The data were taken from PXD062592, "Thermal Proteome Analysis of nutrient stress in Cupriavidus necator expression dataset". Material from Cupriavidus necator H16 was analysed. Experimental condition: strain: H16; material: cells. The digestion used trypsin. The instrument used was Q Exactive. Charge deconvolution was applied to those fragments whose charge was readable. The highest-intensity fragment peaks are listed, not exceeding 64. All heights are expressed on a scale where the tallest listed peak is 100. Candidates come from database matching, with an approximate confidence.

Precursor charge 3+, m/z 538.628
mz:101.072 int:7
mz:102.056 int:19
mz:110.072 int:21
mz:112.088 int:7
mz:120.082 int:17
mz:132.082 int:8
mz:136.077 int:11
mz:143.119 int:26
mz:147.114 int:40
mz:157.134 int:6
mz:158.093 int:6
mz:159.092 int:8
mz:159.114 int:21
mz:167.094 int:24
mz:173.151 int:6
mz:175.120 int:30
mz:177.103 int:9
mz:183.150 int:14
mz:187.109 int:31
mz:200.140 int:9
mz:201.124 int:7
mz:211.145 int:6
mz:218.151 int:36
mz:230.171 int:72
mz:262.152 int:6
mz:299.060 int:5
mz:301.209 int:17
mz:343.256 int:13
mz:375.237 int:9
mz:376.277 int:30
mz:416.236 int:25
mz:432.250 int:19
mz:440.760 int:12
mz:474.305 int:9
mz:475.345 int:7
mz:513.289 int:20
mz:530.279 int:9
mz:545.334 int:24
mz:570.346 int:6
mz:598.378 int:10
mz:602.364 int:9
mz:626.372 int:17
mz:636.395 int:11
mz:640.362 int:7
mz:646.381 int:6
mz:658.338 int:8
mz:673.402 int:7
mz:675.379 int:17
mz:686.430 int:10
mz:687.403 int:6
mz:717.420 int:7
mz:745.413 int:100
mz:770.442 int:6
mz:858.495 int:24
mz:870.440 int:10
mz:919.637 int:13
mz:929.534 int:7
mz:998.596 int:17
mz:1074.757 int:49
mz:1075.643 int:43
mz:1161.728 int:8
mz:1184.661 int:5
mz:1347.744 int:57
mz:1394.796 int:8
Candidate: (+229.16)-GEPIEDAAQVISR (prob. 90%)
Chemical formula: C66[13C]4H117N18[15N]O24 | Monoisotopic mass: 1612.8623 Da | Backbone bonds with an ion: 10 of 12 | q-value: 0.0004 | Protein match: Ornithine carbamoyltransferase (argF, Q0K783) | Residues: 87-99 | Protein's organism: Cupriavidus necator
Fragment ions: 175.12 y1, 262.15 y2, 375.24 y3, 474.31 y4, 602.36 y5, 673.40 y6, 416.24 b2, 513.29 b3, 626.37 b4, 870.44 b6, 158.09 y1-NH3, 598.38 a4, 101.07 imm. Q, 102.06 imm. E, 112.09 imm. R-NH3, 230.17 intact tag